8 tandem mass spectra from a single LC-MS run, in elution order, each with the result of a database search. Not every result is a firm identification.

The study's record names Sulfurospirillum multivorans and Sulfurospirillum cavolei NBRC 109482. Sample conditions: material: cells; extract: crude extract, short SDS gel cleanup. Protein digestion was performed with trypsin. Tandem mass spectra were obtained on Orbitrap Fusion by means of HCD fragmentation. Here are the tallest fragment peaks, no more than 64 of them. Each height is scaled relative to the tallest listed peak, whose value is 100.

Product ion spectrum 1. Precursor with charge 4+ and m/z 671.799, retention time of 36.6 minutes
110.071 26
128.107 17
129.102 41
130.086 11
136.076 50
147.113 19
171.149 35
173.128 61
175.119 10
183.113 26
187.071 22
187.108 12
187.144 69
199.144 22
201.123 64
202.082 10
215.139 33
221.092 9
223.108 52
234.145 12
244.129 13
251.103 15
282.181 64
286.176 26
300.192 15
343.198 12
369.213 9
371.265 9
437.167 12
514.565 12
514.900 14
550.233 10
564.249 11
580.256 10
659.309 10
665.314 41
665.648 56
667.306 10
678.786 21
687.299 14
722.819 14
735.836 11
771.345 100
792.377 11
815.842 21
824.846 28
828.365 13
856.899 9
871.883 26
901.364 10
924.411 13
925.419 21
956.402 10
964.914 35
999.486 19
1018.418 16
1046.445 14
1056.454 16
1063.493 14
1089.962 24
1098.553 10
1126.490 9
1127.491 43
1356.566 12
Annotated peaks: 147.113 y1, 234.145 y2, 580.256 y4, 824.846 y13^2, 550.233 y13^3, 1018.418 y17^2, 201.123 b2, 300.192 b3, 129.102 y1-18, 130.086 y1-17, 815.842 y13-18^2, 183.113 b2-18, 282.181 b3-18, 173.128 a2, 286.176 internal VVS, 437.167 internal SYGE, 110.071 imm. H, 136.076 imm. Y
Likeliest peptide: VTVVSYGESNPAC(cam)TEH(ox)NKDC(cam)WSK
Estimated confidence: 0.30

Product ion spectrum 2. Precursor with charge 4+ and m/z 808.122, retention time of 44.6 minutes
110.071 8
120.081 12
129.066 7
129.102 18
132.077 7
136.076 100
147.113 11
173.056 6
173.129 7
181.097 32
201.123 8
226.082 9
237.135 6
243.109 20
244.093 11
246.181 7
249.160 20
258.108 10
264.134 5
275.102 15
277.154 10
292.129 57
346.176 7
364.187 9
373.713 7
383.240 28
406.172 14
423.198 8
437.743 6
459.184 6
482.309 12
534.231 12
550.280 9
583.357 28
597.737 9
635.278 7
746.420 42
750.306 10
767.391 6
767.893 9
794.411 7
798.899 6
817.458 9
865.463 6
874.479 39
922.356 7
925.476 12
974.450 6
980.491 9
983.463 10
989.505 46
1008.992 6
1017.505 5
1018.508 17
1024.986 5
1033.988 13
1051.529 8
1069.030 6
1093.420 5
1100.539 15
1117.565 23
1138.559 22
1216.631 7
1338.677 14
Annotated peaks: no ion series assigned
Likeliest peptide: unidentified

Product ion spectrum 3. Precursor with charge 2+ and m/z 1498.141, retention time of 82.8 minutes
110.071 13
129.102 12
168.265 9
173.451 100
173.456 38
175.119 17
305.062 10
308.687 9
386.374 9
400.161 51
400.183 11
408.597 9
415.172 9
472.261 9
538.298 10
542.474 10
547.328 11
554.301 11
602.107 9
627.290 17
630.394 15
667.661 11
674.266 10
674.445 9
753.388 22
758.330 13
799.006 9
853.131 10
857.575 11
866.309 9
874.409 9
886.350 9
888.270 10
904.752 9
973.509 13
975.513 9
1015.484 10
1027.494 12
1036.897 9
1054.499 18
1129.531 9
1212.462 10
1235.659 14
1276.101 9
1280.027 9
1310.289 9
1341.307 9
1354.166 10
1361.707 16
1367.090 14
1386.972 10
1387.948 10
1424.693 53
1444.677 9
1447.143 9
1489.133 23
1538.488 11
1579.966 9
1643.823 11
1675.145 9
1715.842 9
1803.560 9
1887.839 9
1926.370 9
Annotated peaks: 175.119 y1, 538.298 y4, 753.388 y6, 1015.484 y8, 1129.531 y9, 874.409 y14^2, 400.161 b3, 627.290 b5, 758.330 b6, 1489.133 prec-17^2, 110.071 imm. H
Likeliest peptide: DFHLNMMDNEDFIENNFDTNYLSR as its M+1 isotope
Estimated confidence: 0.85
Mods: none; Calculated monoisotopic mass: 2993.2596 Da; Explained intensity: 22%; Source protein: Biotin carboxylase (accC, A0AA86AR07); Position in protein: 419-442; Taxon: Sulfurospirillum multivorans

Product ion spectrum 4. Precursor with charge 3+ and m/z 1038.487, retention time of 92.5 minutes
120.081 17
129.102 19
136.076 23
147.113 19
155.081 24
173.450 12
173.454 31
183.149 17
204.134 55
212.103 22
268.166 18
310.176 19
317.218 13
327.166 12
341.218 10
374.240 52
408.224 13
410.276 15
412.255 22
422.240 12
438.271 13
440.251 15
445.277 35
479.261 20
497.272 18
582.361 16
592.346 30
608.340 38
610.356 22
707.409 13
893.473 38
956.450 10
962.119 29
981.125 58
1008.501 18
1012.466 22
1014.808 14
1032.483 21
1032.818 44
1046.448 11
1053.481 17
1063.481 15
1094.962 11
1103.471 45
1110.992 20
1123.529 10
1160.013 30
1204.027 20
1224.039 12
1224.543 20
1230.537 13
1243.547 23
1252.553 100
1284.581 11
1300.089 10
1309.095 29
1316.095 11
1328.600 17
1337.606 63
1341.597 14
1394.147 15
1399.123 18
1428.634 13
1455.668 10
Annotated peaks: no ion series assigned
Likeliest peptide: none found

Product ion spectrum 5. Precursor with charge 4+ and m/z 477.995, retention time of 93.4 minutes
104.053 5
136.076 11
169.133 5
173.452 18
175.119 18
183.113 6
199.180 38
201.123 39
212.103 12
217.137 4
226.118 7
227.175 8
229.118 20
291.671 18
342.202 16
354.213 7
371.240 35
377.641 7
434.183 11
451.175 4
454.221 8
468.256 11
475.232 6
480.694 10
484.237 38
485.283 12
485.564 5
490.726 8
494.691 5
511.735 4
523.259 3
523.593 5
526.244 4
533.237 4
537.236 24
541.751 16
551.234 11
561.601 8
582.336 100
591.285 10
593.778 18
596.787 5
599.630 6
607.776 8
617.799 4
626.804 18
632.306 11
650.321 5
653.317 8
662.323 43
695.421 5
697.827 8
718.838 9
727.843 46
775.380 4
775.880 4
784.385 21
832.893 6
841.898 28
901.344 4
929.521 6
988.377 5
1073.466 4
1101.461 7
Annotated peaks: 175.119 y1, 371.240 y3, 485.283 y4, 582.336 y5, 291.671 y5^2, 695.421 y6, 929.521 y8, 541.751 y9^2, 591.285 y10^2, 626.804 y11^2, 662.323 y12^2, 727.843 y13^2, 784.385 y14^2, 841.898 y15^2, 227.175 b2, 342.202 b3, 354.213 y3-17, 468.256 y4-17, 533.237 y9-17^2, 617.799 y11-18^2, 653.317 y12-18^2, 718.838 y13-18^2, 775.380 y14-18^2, 832.893 y15-18^2, 199.180 a2, 201.123 internal LD-28, 212.103 internal PN, 229.118 internal LD, 104.053 imm. M, 136.076 imm. Y, 775.880 y14-18^2 M+1
Likeliest peptide: ILDLMAAVDAYIPNPVR + a calcium ion in place of two protons (+37.947 Da) (site open)
Estimated confidence: 0.90
Source protein: Elongation factor Tu (tuf, A0AA86DX87); Position in protein: 194-210; Taxon: Sulfurospirillum multivorans

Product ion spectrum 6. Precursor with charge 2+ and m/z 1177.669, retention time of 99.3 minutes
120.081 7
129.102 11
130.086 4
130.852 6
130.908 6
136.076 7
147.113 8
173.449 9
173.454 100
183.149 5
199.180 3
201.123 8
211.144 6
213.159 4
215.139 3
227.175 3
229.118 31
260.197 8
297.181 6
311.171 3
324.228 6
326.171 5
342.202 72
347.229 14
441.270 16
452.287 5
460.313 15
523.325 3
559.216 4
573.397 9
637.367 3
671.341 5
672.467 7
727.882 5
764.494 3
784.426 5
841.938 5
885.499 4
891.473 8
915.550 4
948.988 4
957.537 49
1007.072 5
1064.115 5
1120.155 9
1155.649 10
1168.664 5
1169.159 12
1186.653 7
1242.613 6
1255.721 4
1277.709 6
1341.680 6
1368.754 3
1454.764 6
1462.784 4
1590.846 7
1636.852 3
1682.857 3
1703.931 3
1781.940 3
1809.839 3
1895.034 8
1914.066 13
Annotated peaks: no ion series assigned
Likeliest peptide: no peptide assigned

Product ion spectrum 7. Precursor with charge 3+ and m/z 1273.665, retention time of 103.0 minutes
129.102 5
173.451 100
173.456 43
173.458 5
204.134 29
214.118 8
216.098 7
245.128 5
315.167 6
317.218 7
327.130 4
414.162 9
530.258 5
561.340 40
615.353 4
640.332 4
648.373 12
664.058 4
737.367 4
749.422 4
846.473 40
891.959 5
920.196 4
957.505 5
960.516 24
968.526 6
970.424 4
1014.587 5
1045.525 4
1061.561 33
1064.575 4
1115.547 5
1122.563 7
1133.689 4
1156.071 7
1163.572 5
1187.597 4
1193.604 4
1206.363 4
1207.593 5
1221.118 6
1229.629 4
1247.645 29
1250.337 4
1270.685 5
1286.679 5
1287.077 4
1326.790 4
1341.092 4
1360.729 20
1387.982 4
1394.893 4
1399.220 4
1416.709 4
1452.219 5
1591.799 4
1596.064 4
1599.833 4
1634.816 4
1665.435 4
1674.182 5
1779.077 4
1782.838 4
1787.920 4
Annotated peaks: 204.134 y2, 317.218 y3, 561.340 y5, 648.373 y6, 749.422 y7, 846.473 y8, 960.516 y9, 1061.561 y10, 1247.645 y11, 1360.729 y12, 214.118 b2, 315.167 b3, 530.258 b5, 1599.833 b14, 957.505 b17^2, 1122.563 b20^2, 1229.629 b22^2, 129.102 y1-18, 891.959 b16-18^2, 1221.118 b22-17^2, 216.098 internal NT, 245.128 internal PF
Likeliest peptide: VNTNTYTEIILHSISNISQDTILWTNPTSPFIGK as its M+1 isotope
Estimated confidence: 0.90
Mods: none; Calculated monoisotopic mass: 3816.9574 Da; Explained intensity: 49%; Source protein: Glycosyltransferase (SMUL_2555, A0AA86E3G5); Position in protein: 70-103; Taxon: Sulfurospirillum multivorans

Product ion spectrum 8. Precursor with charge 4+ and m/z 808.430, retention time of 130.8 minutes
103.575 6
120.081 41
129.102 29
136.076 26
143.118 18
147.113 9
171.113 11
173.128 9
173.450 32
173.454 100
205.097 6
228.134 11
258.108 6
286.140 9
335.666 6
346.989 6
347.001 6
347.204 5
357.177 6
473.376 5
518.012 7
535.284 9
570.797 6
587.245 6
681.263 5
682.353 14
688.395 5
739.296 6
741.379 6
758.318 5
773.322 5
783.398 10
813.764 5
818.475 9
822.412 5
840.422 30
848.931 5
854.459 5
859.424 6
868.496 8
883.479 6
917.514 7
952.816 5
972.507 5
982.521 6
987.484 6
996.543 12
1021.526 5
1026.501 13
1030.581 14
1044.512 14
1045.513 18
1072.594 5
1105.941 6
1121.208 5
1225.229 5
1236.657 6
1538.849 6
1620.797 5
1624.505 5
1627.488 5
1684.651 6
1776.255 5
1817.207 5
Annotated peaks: 347.204 y3, 535.284 y5, 682.353 y6, 783.398 y7, 840.422 y8, 987.484 y9, 1044.512 y10, 171.113 b2, 286.140 b3, 357.177 b4, 741.379 b8, 854.459 b9, 822.412 y8-18, 1026.501 y10-18, 1236.657 b13-18, 143.118 a2, 228.134 internal VAG, 258.108 internal DAA, 120.081 imm. F, 1045.513 y10 M+1
Likeliest peptide: AVDAALEAISEALVAGKEVSFIGFGTFSTATR as its M+2 isotope
Estimated confidence: 0.90
Mods: none; Calculated monoisotopic mass: 3227.6714 Da; Explained intensity: 36%; Source protein: HU family DNA-binding protein (CFH80_05735, A0A2D3WDC7); Position in protein: 24-55; Taxon: Sulfurospirillum cavolei